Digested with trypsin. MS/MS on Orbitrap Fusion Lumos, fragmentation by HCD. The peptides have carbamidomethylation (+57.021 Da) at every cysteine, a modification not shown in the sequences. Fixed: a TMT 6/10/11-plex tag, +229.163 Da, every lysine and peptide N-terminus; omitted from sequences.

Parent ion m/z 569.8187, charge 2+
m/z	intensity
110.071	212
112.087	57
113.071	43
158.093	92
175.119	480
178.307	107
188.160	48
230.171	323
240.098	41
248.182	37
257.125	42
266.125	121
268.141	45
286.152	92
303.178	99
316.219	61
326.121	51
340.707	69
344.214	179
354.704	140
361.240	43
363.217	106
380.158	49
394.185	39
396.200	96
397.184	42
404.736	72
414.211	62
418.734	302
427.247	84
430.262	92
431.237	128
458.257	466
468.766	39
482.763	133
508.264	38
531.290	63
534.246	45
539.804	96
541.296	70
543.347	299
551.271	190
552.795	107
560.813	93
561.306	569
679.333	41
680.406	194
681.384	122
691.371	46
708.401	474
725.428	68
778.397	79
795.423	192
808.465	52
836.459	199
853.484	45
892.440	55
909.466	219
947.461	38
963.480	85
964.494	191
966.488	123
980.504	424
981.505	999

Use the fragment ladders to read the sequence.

With a charge of 2+, the precursor at m/z 569.8187 amounts to 1137.623 Da as a neutral molecule.

y series, C-terminal end first, starting from the mass of water plus a proton (19.018):
y1 175.119: +156.101 = R
y2 303.178: +128.059 = Q
y3 431.237: +128.059 = Q
y5 681.384: +250.147 = a gap consistent with H + L/I
y6 795.423: +114.039 = N
Taking the last y ion from MH+ leaves 343.21 = N with the terminal +229.16

b ions read from the N-terminal end; the starting point is a proton (1.007):
b1 344.214: +343.207 = N with the terminal +229.16
b2 458.257: +114.043 = N
b4 708.401: +250.144 = a gap consistent with H + L/I
b5 836.459: +128.058 = Q
Interval from the last b ion to the full peptide (MH+ less H2O): 284.16 = a gap consistent with Q + R

Together the steps give NN[gap 250.144]QQR, with each open stretch written as its mass.

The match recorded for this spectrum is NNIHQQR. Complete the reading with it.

The gap of 250.144 is IH, calculated 250.143.
Whole peptide: calculated 1137.621 Da, measured 1137.623.

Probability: 95%
Ions assigned: y1 +R (175.119) | y2 +Q (303.178) | y3 +Q (431.237) | y5 +IH (681.384) | y6 +N (795.423) | b1 +N (344.214) | b2 +N (458.257) | b4 +IH (708.401) | b4++ (354.704) | b5 +Q (836.459) | b5++ (418.734) | b6++ +Q (482.763) | y1-NH3 (158.093) | y2-NH3 (286.152) | y3-NH3 (414.211) | y4-NH3 (551.271) | y6-NH3 (778.397) | b4-NH3 (691.371) | a1 (316.219) | a2 (430.262) | a3 (543.347) | a4 (680.406) | a5 (808.465) | p-H2O++ (560.813) | p-NH3++ (561.306) | int(QQ) (257.125) | int(HQ) (266.125) | int(HQQ) (394.185) | imm H (110.071) | imm R-NH3 (112.087) | tag ion (230.171)